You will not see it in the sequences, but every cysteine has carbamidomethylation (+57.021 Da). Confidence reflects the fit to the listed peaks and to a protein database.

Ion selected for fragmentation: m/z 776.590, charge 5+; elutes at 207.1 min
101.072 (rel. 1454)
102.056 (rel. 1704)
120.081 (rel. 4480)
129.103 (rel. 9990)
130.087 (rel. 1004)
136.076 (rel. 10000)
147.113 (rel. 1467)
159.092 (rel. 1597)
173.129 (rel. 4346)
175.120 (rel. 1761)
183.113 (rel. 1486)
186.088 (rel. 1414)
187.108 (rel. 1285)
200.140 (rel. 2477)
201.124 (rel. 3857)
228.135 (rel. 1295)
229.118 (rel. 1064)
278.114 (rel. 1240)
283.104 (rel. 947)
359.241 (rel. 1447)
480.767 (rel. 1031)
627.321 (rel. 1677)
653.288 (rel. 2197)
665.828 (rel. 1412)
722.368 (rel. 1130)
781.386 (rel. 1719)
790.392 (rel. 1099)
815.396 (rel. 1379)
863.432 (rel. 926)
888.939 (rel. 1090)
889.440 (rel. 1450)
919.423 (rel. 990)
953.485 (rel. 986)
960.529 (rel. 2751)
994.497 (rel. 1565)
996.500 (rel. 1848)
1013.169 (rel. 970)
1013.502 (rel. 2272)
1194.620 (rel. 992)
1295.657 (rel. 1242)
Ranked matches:
1) LSLDGQNIYNACCTLRIDFSKLTSLNVKYNNDK via the M+1 peak, 0.75
2) LSLDGQNIYN[+0.9840]ACCTLRIDFSKLTSLNVKYNNDK, 0.05
3) LSLDGQN[+0.9840]IYNACCTLRIDFSKLTSLNVKYNNDK, 0.05
Assigned peaks for the leading candidate: 147.113: y_1, 653.288: y_5, 781.386: y_6, 994.497: y_8, 1194.620: y_10, 1295.657: y_11, 1013.169: y_25+++, 201.124: b_2, 129.103: y_1-H2O, 130.087: y_1-NH3, 863.432: y_7-NH3, 183.113: b_2-H2O, 173.129: a_2, 186.088: int GQ, 200.140: int NI-CO, 228.135: int NI, 229.118: int LD, 278.114: int YN, 101.072: imm. Q, 120.081: imm. F, 136.076: imm. Y, 1013.502: y_25+++ isotope

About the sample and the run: The sample material stems from Homo sapiens. Experimental condition: material: peripheral blood mononuclear cells; treatment: inflammatory stimulation plus dexamethasone; extract: nuclear proteins; method: Q Exactive LC-MS/MS. Proteolysis: trypsin. Tandem mass spectra were obtained by HCD.